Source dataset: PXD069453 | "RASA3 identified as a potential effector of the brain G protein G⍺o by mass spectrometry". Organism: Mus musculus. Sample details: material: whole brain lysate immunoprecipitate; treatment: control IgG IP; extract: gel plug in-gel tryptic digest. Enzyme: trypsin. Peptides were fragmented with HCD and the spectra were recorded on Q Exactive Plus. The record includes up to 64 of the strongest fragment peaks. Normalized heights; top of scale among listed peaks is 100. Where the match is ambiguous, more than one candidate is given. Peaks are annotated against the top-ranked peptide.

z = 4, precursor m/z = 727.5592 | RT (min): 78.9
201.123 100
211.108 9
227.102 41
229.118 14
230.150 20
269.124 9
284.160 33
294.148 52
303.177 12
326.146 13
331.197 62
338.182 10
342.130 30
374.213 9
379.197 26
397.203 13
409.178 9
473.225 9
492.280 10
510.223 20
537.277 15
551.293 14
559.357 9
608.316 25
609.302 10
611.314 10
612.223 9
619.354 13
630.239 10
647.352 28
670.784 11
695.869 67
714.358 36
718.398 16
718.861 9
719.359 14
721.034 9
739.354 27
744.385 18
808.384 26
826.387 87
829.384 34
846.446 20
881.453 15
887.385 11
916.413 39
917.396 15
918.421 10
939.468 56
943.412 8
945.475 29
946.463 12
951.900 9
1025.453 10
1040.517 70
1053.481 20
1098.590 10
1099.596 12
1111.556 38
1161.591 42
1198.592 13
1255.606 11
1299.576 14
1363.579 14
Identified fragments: y2 +YR 338.182, y4 +NV 551.293, y5 +Y 714.358, y6 +D 829.384, y7 +S 916.413, y8 +H 1053.481, y10 +YM[Oxidation] 1363.579, y14^2+ 887.385, y15^2+ +E 951.900, b2 +EV 229.118, y10-CH4SO 1299.576, b2-H2O 211.108, a2 201.123, internal-PED 342.130, internal-PEDSNS 630.239
Proposed peptide: EVPEDSNSFESSHVYM[Oxidation]HSDYNVYR (90%)
PTMs: oxidation on M16 | Mass error: -0.4 ppm | Backbone bonds with an ion: 10 of 23 | Protein match: Neurabin-1 (Ppp1r9a, H3BJD6) | Measured neutral mass: 2906.208 Da | Residues the ladder does not order: E1-V2, P3-F9, S11-V14, Y15-M16, N21-V22, Y23-R24